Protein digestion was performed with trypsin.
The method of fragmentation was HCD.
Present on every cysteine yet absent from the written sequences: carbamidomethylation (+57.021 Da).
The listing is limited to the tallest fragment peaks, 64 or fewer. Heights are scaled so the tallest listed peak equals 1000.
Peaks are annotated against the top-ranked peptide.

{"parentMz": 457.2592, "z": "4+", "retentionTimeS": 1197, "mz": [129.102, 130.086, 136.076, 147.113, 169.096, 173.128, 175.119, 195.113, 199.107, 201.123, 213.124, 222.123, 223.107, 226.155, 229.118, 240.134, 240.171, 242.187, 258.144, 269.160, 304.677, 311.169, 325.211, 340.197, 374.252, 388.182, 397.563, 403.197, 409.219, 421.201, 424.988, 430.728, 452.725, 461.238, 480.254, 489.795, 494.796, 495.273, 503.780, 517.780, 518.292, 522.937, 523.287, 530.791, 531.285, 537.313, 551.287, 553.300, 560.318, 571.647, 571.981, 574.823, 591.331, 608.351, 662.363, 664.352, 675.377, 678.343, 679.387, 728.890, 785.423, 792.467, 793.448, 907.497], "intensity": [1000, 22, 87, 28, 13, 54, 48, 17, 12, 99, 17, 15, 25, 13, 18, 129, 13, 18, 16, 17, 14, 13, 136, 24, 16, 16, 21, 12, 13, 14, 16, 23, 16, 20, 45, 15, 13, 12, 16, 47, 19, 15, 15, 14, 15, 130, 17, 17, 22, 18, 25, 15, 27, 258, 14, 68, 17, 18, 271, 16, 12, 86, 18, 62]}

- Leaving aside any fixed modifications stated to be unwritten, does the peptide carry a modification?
  No, none to report.

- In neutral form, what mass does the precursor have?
  The calculation (m/z − 1.00728) × 4 returns 1825.008 Da.

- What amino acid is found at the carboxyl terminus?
  K = lysine.

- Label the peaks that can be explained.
  147.113: y1 +K, 374.252: y3 +RA, 537.313: y4 +Y, 269.160: y4²⁺, 608.351: y5 +A, 304.677: y5²⁺, 679.387: y6 +A, 340.197: y6²⁺, 792.467: y7 +I, 907.497: y8 +D, 664.352: y11²⁺ +YEK, 571.647: y14³⁺ +KEK, 242.187: b2 +LK, 517.780: b8²⁺, 129.102: y1-H2O, 130.086: y1-NH3, 201.123: y2-NH3, 591.331: y5-NH3, 662.363: y6-NH3, 136.076: immonium Y, 571.981: y14³⁺+i

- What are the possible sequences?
  LKEKYEKDIAAYRAK (0.99)